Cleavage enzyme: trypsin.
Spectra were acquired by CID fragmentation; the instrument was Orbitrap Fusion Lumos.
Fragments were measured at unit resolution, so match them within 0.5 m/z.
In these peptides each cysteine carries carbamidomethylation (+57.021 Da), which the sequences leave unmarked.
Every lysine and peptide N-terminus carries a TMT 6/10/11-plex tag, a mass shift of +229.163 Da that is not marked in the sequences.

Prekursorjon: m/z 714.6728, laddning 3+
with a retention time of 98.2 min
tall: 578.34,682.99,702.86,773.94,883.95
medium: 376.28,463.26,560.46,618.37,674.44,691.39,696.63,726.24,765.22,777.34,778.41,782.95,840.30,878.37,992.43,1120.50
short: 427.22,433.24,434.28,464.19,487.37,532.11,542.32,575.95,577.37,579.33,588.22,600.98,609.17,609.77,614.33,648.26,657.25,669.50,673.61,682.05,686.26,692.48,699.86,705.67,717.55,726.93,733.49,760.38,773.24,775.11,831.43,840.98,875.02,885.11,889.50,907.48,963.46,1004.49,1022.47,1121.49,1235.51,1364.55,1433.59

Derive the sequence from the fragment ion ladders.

Given a precursor m/z of 714.6728 and a charge of 3+, the neutral mass equals 2140.997 Da.

y series | from C-terminus | start H2O + H+ (19.018):
y1 376.28: +357.26 = K(+229.16)
y2 463.26: +86.98 = S
y3 578.34: +115.08 = D
y4 691.39: +113.05 = L/I
y5 778.41: +87.02 = S
y6 907.48: +129.07 = E
y7 1022.47: +114.99 = D
Taking the last y ion from MH+ leaves 1119.53 = an unread stretch

b ions in order from the N-terminus, measured from a proton (1.007):
b(n) 648.26: +647.25 = an unread stretch
b(n) 777.34: +129.08 = E
b(n) 878.37: +101.03 = T
b(n) 992.43: +114.06 = N
b(n) 1120.50: +128.07 = Q
b(n) 1235.51: +115.01 = D
b(n) 1364.55: +129.04 = E

Reading, N- to C-terminus: (647.25 Da)ETNQDESLDSK (unresolved stretches are given as masses). Each L may be isoleucine.

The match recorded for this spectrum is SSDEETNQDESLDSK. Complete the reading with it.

- (tmt)-SSDE: calculated 647.297, observed 647.25
Peptide mass: 2141.001 Da (calculated).

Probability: 99%
Annotation: 773.94 is b12-H2O²⁺; 578.34 is y3; 883.95 is b14²⁺; 682.99 is b10²⁺; 463.26 is y2; 560.46 is b8²⁺ or y3-H2O; 376.28 is y1; 778.41 is y5; 691.39 is y4; 1120.50 is b8; 782.95 is b12²⁺; 726.24 is b11²⁺; 777.34 is b5; 878.37 is b6; 992.43 is b7; 618.37 is b9²⁺; 840.30 is b13²⁺; 831.43 is b13-H2O²⁺; 1433.59 is b11-H2O; 648.26 is b4; 579.33 is y3+i; 907.48 is y6; 1235.51 is b9; 1022.47 is y7; 1364.55 is b10; 464.19 is y2+i; 692.48 is y4+i; 1121.49 is b8+i; 575.95 is y8²⁺; 1004.49 is y7-H2O; 889.50 is y6-H2O